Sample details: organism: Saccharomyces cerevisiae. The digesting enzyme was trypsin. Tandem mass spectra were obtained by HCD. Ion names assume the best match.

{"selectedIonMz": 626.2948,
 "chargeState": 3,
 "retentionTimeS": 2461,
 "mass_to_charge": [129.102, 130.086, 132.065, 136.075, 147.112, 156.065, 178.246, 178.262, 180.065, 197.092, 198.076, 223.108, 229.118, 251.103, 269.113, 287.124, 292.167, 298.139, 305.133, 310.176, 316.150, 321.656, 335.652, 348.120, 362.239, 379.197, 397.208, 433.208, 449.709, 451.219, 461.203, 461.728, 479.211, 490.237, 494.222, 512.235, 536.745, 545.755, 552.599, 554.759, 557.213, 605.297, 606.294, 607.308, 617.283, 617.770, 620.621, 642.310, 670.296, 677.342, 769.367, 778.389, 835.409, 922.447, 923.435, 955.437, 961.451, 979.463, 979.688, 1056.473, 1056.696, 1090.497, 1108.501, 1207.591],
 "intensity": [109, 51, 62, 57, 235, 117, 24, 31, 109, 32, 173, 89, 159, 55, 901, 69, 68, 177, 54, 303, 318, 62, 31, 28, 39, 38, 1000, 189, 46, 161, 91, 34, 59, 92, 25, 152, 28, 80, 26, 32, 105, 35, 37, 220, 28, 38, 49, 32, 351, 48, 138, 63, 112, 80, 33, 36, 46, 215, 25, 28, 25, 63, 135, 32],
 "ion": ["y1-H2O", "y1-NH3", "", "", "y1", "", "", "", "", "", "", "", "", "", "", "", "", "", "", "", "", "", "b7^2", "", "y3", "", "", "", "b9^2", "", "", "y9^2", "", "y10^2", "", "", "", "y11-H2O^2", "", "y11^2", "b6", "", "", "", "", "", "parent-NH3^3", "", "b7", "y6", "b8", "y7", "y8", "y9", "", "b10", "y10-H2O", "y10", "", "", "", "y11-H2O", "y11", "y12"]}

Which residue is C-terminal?
Lysine (K)

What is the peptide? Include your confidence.
1. M(ox)GHSGAIVEGSGTDAESKK	99%